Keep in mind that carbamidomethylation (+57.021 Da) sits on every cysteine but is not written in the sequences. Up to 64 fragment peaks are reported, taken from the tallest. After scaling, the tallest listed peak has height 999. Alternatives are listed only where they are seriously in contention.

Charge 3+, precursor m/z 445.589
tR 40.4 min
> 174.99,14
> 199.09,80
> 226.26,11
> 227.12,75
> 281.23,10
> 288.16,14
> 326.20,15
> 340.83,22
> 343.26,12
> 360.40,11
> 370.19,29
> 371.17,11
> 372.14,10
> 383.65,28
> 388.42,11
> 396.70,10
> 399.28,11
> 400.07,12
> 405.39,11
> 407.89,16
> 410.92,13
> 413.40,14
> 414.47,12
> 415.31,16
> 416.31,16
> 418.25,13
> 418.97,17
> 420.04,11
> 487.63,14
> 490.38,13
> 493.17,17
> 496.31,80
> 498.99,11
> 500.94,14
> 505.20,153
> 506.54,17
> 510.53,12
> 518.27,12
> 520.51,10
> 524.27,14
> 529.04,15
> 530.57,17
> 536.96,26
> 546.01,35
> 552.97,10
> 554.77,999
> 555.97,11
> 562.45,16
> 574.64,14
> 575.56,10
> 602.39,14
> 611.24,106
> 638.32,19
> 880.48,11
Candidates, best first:
* LLVENGANVHIR (near certain)
Molecular formula: C58H99N19O17
Calculated mass: 1333.7466 Da
Share of listed intensity explained: 72%
Cleavages seen: 4 of 11
Observed mass: 1333.745 Da
Residues whose order the peaks leave open: E4-N5, G6-R12
Labelled peaks:
383.65: y(7)^2
505.20: y(9)^2
554.77: y(10)^2
370.19: y(10)^3
611.24: y(11)^2
227.12: b(2)
496.31: y(9)-H2O^2
546.01: y(10)-H2O^2
199.09: a(2)

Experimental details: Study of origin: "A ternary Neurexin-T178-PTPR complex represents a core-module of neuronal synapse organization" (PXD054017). Species in the dataset: Mus musculus and Rattus norvegicus. The sample: material: brain membrane fraction; treatment: affinity purification with anti-NRX1A; method: Orbitrap Elite, CID top10. Digestion: trypsin. MS/MS fragmentation: CID. Fragments were measured at unit resolution, so match them within 0.5 m/z.